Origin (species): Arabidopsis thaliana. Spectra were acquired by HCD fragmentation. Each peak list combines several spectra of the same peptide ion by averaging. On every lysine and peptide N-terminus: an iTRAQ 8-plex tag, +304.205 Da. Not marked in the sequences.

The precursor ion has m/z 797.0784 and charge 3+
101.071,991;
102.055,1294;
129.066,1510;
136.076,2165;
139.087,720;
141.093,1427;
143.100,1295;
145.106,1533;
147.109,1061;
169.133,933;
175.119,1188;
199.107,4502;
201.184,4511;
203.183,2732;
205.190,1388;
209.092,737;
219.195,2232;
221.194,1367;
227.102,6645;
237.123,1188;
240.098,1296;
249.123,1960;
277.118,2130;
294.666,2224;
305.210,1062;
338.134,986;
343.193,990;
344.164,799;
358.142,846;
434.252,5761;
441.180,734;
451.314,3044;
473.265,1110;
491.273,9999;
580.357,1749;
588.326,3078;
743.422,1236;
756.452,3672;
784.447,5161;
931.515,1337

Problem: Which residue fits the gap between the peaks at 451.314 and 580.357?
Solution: The step is 129.043; glutamate (E) has residue mass 129.043 and matches it.

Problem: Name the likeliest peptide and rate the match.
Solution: EGPPVFEQPEMTYEK 99%

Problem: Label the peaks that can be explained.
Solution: imm Q (101.071), imm E (102.055), imm Y (136.076), tag ion (305.210), internal-PEM (358.142), b1 (434.252), y1 (451.314), b2-H2O (473.265), b2 (491.273), y2 (580.357), b3 (588.326), y3 (743.422), a5 (756.452), b5 (784.447), b6 (931.515)

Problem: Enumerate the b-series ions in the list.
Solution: b1, b2, b3, b5 and b6.

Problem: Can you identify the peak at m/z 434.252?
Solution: m/z 434.252 is labelled b1, which refers to the first residue (E), charge 1+.

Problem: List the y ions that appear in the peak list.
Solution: y1, y2 and y3.